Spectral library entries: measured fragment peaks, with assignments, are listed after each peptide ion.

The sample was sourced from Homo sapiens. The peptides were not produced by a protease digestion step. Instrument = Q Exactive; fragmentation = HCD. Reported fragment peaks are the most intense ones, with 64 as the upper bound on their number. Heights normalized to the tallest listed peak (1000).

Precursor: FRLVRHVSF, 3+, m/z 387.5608
m=121.084 h=101
m=129.102 h=384
m=130.086 h=43
m=132.102 h=179
m=133.086 h=71
m=136.075 h=162
m=141.102 h=54
m=147.112 h=51
m=159.112 h=53 <internal-VS-CO>
m=166.086 h=869 <y1>
m=187.108 h=66 <internal-VS>
m=204.134 h=66
m=207.113 h=99
m=217.987 h=70
m=235.107 h=69 <y2-H2O>
m=244.165 h=111
m=253.118 h=331 <y2>
m=261.170 h=51
m=270.501 h=97
m=277.158 h=72
m=284.178 h=108
m=287.151 h=61 <b2-NH3>
m=317.199 h=69
m=323.203 h=72
m=326.531 h=94
m=328.721 h=59
m=332.535 h=353
m=336.719 h=192 <b5^2>
m=338.538 h=53 <y8^3>
m=351.724 h=92
m=358.690 h=43
m=359.222 h=90
m=370.223 h=64
m=381.556 h=81 <parent-H2O^3>
m=382.737 h=68
m=391.251 h=234
m=396.735 h=156 <b6-NH3^2>
m=403.212 h=52
m=404.756 h=59
m=405.248 h=1000 <b6^2>
m=431.297 h=51
m=432.271 h=42
m=432.785 h=75
m=440.785 h=626
m=442.241 h=53
m=449.741 h=42
m=454.290 h=51
m=454.782 h=383 <b7^2>
m=475.792 h=58
m=476.301 h=93
m=483.293 h=91
m=484.300 h=394
m=489.293 h=307 <b8-H2O^2>
m=498.298 h=505 <b8^2>
m=507.303 h=114 <y8^2>
m=532.795 h=103
m=605.303 h=67
m=630.410 h=88
m=642.369 h=47
m=655.404 h=47 <b5-NH3>
m=660.382 h=56
m=672.430 h=211 <b5>
m=716.372 h=57
m=792.463 h=61 <b6-NH3>
Chance of being right: 99%

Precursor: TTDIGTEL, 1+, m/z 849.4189
m=102.055 h=39 <E immonium>
m=129.102 h=77
m=136.075 h=34
m=141.065 h=39 <internal-GT-H2O>
m=159.076 h=69 <internal-GT>
m=185.092 h=76
m=201.123 h=129 <internal-DI-CO>
m=203.102 h=137 <b2>
m=204.087 h=32
m=213.087 h=39 <internal-TE-H2O>
m=229.118 h=67 <internal-DI>
m=231.097 h=158 <internal-TE>
m=242.113 h=43
m=243.134 h=118 <y2-H2O>
m=261.144 h=98 <y2>
m=270.108 h=150 <internal-GTE-H2O>
m=272.160 h=39 <internal-IGT>
m=286.139 h=43 <internal-DIG>
m=288.119 h=93 <internal-GTE>
m=300.119 h=275
m=318.129 h=1000 <b3>
m=344.181 h=43 <y3-H2O>
m=355.197 h=36
m=362.192 h=55 <y3>
m=369.176 h=86
m=371.156 h=51
m=375.151 h=73
m=383.192 h=93
m=385.207 h=34
m=387.187 h=111 <internal-TDIG>
m=401.202 h=339 <y4-H2O>
m=403.218 h=321 <a4>
m=413.203 h=58 <b4-H2O>
m=419.213 h=71 <y4>
m=431.213 h=167 <b4>
m=440.177 h=41
m=452.213 h=66
m=458.188 h=62
m=460.239 h=40 <a5>
m=470.224 h=163 <b5-H2O>
m=476.198 h=74
m=488.234 h=164 <b5>
m=498.218 h=76
m=514.287 h=90 <y5-H2O>
m=516.230 h=55
m=532.297 h=121 <y5>
m=535.250 h=51
m=553.261 h=161
m=569.218 h=32
m=571.271 h=177 <b6-H2O>
m=587.231 h=58
m=589.282 h=101 <b6>
m=599.267 h=32
m=605.241 h=39
m=629.313 h=76 <y6-H2O>
m=647.324 h=32 <y6>
m=664.292 h=35
m=672.319 h=43
m=682.303 h=130
m=700.314 h=238 <b7-H2O>
m=718.324 h=125 <b7>
m=785.394 h=33
m=813.397 h=81
m=831.407 h=145 <parent-H2O>
Chance of being right: 99%